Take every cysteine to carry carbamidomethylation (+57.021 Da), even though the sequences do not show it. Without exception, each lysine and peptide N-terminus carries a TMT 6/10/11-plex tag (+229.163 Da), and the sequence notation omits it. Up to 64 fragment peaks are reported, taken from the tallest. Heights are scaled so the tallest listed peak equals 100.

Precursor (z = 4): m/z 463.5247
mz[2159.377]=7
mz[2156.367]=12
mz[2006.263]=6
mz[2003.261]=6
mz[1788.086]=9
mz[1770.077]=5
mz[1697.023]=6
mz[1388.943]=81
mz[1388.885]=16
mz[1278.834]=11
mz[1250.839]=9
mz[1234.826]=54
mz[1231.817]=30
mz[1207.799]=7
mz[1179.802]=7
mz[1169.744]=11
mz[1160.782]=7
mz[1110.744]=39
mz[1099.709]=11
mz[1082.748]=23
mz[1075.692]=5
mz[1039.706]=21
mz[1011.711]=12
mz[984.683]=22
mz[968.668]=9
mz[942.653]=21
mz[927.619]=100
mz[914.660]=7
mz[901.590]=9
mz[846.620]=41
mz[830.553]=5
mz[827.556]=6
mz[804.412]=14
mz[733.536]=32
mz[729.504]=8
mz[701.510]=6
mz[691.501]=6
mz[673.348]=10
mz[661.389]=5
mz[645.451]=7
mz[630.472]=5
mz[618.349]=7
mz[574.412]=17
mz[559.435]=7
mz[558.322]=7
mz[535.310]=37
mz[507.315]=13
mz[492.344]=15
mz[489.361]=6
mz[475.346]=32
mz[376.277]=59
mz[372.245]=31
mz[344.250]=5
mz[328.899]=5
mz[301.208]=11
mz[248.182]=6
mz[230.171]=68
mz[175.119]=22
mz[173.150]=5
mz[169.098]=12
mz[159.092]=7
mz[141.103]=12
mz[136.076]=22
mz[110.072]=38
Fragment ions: 376.277 [y1]; 733.536 [y2]; 846.620 [y3]; 492.344 [y4 2+]; 1169.744 [y6]; 301.208 [b1]; 372.245 [b2]; 535.310 [b3]; 618.349 [b4-CH4SO]; 804.412 [b6-CH4SO]; 344.250 [a2]; 507.315 [a3]; 110.072 [H immonium]; 136.076 [Y immonium]; 230.171 [whole tag]
Likeliest peptide: AAYM(ox)ADHLKK
Estimated confidence: firm, 99%
Modified residues: oxidation on M4
Elemental formula: C75[13C]12H142N17[15N]3O21S
Matched intensity: 35%
Bonds covered: 8 of 9
Source protein: POZ-, AT hook-, and zinc finger-containing protein 1 (PATZ1, Q9HBE1)
Precursor neutral mass: 1850.070 Da

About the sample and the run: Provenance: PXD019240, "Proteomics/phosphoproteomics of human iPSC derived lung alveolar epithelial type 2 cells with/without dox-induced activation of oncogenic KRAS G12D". The biological source of the sample is Homo sapiens. Experimental condition: strain: iPSC line with NKX2-1 GFP and SFTPC tdTomato reporters; material: iPSC-derived alveolar epithelial type 2 cells; genotype: doxycycline-inducible KRAS G12D in AAVS1; extract: whole proteome; tmt mix: doxycycline vs vehicle. The peptides come from proteins digested with trypsin. The mass spectrometer used for acquisition was Q Exactive HF-X. Where isotope peaks gave a fragment's charge, it was converted to its singly charged m/z.